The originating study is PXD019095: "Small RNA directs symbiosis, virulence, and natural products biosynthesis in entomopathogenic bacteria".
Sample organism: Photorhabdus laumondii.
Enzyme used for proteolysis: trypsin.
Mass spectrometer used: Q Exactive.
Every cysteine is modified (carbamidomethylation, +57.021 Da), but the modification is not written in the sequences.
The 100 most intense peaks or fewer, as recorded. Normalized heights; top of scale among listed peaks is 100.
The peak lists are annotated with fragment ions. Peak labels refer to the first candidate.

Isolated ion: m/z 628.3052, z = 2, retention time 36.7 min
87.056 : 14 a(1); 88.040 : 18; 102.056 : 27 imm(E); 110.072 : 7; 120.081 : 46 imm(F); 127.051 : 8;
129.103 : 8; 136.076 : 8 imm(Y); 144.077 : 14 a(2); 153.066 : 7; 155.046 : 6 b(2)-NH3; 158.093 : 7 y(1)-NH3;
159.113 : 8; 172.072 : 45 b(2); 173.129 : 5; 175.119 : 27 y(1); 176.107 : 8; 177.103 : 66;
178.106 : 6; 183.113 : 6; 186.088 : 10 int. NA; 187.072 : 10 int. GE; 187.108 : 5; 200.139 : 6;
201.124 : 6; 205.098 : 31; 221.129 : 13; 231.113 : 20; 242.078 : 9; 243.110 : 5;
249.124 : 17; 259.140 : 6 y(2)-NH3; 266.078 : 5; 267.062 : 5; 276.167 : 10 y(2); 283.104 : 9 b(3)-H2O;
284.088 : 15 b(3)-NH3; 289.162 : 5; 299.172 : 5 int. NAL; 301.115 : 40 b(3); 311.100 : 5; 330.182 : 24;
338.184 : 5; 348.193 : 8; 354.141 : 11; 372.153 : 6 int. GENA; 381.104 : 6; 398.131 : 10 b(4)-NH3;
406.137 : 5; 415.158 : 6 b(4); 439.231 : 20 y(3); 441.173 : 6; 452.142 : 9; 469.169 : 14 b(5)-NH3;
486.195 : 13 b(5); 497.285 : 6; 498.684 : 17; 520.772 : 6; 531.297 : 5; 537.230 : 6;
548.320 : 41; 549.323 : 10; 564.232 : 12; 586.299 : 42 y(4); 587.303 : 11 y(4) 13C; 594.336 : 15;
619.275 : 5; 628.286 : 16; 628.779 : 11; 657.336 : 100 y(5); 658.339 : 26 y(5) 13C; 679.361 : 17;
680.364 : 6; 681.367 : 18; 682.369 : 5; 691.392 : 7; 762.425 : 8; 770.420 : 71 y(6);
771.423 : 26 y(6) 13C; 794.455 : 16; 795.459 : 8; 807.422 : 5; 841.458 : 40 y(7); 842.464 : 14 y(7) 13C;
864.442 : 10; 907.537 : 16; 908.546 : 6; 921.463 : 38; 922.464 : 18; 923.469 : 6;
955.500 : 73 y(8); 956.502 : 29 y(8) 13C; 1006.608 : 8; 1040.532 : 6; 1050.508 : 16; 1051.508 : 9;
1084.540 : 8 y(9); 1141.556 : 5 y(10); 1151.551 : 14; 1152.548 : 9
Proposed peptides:
1) NGENALAFYTR [very high]
PTMs: none
Molecular formula: C55H82N16O18
Precursor error: -2.7 ppm
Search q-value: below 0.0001
Order not shown by the fragments: none
Probable co-eluting peptide: GFEGGQMPLYR/2 at m/z 627.80, with 205.098 b(2) | 338.184 y(2) | 548.320 y(4) | 679.361 y(5) | 807.422 y(6) | 864.442 y(7) | 921.463 y(8) | 1050.508 y(9)